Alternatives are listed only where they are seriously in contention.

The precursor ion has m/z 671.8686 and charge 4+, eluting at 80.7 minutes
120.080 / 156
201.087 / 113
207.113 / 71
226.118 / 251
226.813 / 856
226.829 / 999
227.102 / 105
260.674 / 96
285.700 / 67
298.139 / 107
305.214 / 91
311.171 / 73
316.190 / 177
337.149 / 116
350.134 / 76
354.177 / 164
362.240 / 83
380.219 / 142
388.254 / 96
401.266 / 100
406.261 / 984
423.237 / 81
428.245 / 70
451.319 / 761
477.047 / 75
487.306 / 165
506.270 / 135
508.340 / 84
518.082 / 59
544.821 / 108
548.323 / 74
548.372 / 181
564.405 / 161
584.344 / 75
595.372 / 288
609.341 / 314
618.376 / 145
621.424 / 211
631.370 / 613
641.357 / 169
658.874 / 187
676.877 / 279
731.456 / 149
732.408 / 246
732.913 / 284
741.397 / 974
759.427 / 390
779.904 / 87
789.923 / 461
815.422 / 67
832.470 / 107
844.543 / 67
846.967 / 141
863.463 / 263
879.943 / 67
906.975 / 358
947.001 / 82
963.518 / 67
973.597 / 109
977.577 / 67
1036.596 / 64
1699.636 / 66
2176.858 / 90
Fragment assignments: 451.319 (y1); 548.372 (y2); 401.266 (y4++); 973.597 (y6); 487.306 (y6++); 544.821 (y7++); 609.341 (y8++); 658.874 (y9++); 732.408 (y10++); 789.923 (y11++); 863.463 (y12++); 906.975 (y13++); 963.518 (y14++); 406.261 (b1); 631.370 (b3); 759.427 (b4); 226.118 (PQ internal); 350.134 (SFD internal); 354.177 (PQQ internal); 120.080 (F immonium); 305.214 (tag ion); 732.913 (y10++ isotope)
Possible peptides:
- [TMTpro]-TPQQLSFDFVEDATPRPK[TMTpro]: very strong
Modifications: a TMTpro tag on the N-terminus and a TMTpro tag on K18
Mass error: -0.5 ppm
Bonds covered: 14 of 17
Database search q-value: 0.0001
Organism: Bdellovibrio bacteriovorus
Precursor neutral mass: 2683.445 Da
Residues whose order the peaks leave open: P2-Q3, A13-T14, P15-R16

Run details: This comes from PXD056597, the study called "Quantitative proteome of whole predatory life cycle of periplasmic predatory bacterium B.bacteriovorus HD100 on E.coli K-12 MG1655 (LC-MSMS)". The sample was obtained from Bdellovibrio bacteriovorus HD100. Sample conditions: strain: HD100 and K-12 MG1655; material: cell pellet; genotype: wild type; medium: Ca/HEPES buffer. Enzyme: trypsin. Data were collected on Orbitrap Fusion Lumos.